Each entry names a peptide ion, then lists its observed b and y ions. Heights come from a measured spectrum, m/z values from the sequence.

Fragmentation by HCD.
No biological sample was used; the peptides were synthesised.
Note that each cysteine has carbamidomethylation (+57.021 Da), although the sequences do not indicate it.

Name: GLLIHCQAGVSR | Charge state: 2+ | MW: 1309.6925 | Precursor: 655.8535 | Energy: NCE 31
Product m/z | height | label
:-: | :-: | :-:
171.113 | 243 | b2
175.119 | 318 | y1
284.197 | 470 | b3
457.717 | 981 | y8^2
514.259 | 230 | y9^2
534.340 | 77 | b5
570.801 | 233 | y10^2
617.337 | 106 | y6
777.367 | 632 | y7
822.429 | 72 | b7
914.426 | 1000 | y8
1027.510 | 271 | y9

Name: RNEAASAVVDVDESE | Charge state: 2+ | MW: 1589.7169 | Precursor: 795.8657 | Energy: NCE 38
Product m/z | height | label
:-: | :-: | :-:
148.060 | 273 | y1
235.092 | 416 | y2
350.672 | 58 | b7^2
400.194 | 179 | b3
400.206 | 179 | b8^2
471.231 | 51 | b4
479.162 | 16 | y4
542.268 | 84 | b5
629.300 | 142 | b6
700.337 | 635 | b7
799.406 | 603 | b8
898.474 | 216 | b9
1013.501 | 1000 | b10
1112.569 | 60 | b11
1227.596 | 266 | b12
1356.639 | 60 | b13

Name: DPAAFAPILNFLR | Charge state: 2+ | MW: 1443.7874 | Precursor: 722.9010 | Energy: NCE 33
Product m/z | height | label
:-: | :-: | :-:
175.119 | 223 | y1
213.087 | 195 | b2
284.124 | 605 | b3
288.203 | 27 | y2
355.161 | 453 | b4
502.230 | 207 | b5
573.267 | 160 | b6
662.398 | 58 | y5
775.482 | 22 | y6
872.535 | 1000 | y7
943.572 | 461 | y8
1090.641 | 529 | y9
1161.678 | 247 | y10
1232.715 | 91 | y11

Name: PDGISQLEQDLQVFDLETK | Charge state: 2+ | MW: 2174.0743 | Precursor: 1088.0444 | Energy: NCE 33
Product m/z | height | label
:-: | :-: | :-:
147.113 | 227 | y1
213.087 | 130 | b2
248.160 | 1000 | y2
270.108 | 427 | b3
377.203 | 347 | y3
383.193 | 712 | b4
470.225 | 240 | b5
490.287 | 703 | y4
598.283 | 405 | b6
605.314 | 607 | y5
711.367 | 537 | b7
752.383 | 845 | y6
840.410 | 492 | b8
851.451 | 494 | y7
853.436 | 21 | y14^2
968.468 | 250 | b9
979.509 | 238 | y8
982.005 | 48 | y17^2
1083.495 | 732 | b10
1092.594 | 378 | y9
1196.579 | 356 | b11
1207.620 | 310 | y10
1324.638 | 409 | b12
1335.679 | 236 | y11
1423.706 | 226 | b13
1464.722 | 320 | y12
1570.775 | 51 | b14
1577.806 | 148 | y13
1685.802 | 100 | b15
1705.864 | 23 | y14
1792.896 | 87 | y15
1798.886 | 15 | b16

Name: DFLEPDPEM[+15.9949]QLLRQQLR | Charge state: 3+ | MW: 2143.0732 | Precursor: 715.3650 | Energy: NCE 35
Product m/z | height | label
:-: | :-: | :-:
175.119 | 342 | y1
263.103 | 1000 | b2
288.203 | 40 | y2
376.187 | 273 | b3
416.262 | 16 | y3
505.229 | 45 | b4
527.828 | 22 | y8^2
544.320 | 34 | y4
601.345 | 76 | y9^2
665.867 | 30 | y10^2
714.393 | 948 | y11^2
771.906 | 55 | y12^2
820.433 | 547 | y13^2
884.954 | 83 | y14^2
941.496 | 75 | y15^2

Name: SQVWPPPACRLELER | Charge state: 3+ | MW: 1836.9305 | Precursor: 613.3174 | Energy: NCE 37
Product m/z | height | label
:-: | :-: | :-:
175.119 | 189 | y1
216.098 | 721 | b2
315.166 | 223 | b3
417.246 | 50 | y3
501.246 | 41 | b4
572.301 | 121 | y9^2
620.827 | 368 | y10^2
659.372 | 15 | y5
669.353 | 1000 | y11^2
762.393 | 283 | y12^2
811.927 | 79 | y13^2
1143.594 | 33 | y9
1240.647 | 31 | y10

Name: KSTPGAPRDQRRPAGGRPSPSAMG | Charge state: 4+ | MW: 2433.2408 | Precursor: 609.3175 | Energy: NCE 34
Product m/z | height | label
:-: | :-: | :-:
207.080 | 51 | y2
216.134 | 48 | b2
455.741 | 46 | b9^2
508.932 | 305 | y15^3
547.274 | 37 | y16^3
706.696 | 557 | y21^3
740.379 | 332 | y22^3
762.894 | 156 | y15^2
769.389 | 1000 | y23^3

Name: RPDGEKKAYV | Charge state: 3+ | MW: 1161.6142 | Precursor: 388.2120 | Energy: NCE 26
Product m/z | height | label
:-: | :-: | :-:
118.086 | 465 | y1
254.161 | 179 | b2
281.150 | 138 | y2
304.692 | 137 | y5^2
369.188 | 622 | b3
397.724 | 482 | y7^2
406.225 | 327 | b7^2
426.210 | 266 | b4
441.743 | 593 | b8^2
480.282 | 142 | y4
523.275 | 1000 | b9^2
555.252 | 258 | b5
608.377 | 144 | y5
683.347 | 183 | b6
811.442 | 98 | b7

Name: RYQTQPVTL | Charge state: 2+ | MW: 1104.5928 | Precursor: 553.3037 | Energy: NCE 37
Product m/z | height | label
:-: | :-: | :-:
132.102 | 144 | y1
233.150 | 382 | y2
275.143 | 55 | b4^2
320.172 | 46 | b2
339.172 | 20 | b5^2
387.698 | 18 | b6^2
429.271 | 44 | y4
448.230 | 132 | b3
549.278 | 190 | b4
677.337 | 1000 | b5
774.389 | 30 | b6
873.458 | 184 | b7
974.505 | 26 | b8

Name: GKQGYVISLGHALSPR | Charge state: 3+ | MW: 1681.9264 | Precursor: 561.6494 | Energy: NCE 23
Product m/z | height | label
:-: | :-: | :-:
186.124 | 354 | b2
272.172 | 21 | y2
314.182 | 122 | b3
340.696 | 85 | y6^2
359.204 | 43 | y3
369.206 | 52 | y7^2
371.204 | 18 | b4
425.748 | 25 | y8^2
469.264 | 84 | y9^2
472.288 | 86 | y4
525.806 | 76 | y10^2
534.267 | 47 | b5
543.325 | 126 | y5
570.812 | 138 | b11^2
575.341 | 130 | y11^2
606.330 | 134 | b12^2
633.336 | 26 | b6
656.872 | 89 | y12^2
662.872 | 49 | b13^2
680.384 | 47 | y6
685.383 | 738 | y13^2
706.388 | 25 | b14^2
737.405 | 90 | y7
746.420 | 32 | b7
749.412 | 1000 | y14^2
833.452 | 15 | b8
850.489 | 21 | y8
937.521 | 48 | y9
946.536 | 20 | b9
1003.557 | 23 | b10
1050.605 | 17 | y10

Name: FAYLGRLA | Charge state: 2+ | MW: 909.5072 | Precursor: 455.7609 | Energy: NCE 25
Product m/z | height | label
:-: | :-: | :-:
203.139 | 5 | y2
219.113 | 414 | b2
265.176 | 8 | y5^2
346.708 | 157 | y6^2
354.695 | 12 | b6^2
359.240 | 7 | y3
382.176 | 194 | b3
382.227 | 13 | y7^2
411.237 | 10 | b7^2
416.262 | 517 | y4
495.260 | 14 | b4
529.346 | 445 | y5
692.409 | 1000 | y6
708.383 | 15 | b6
763.446 | 233 | y7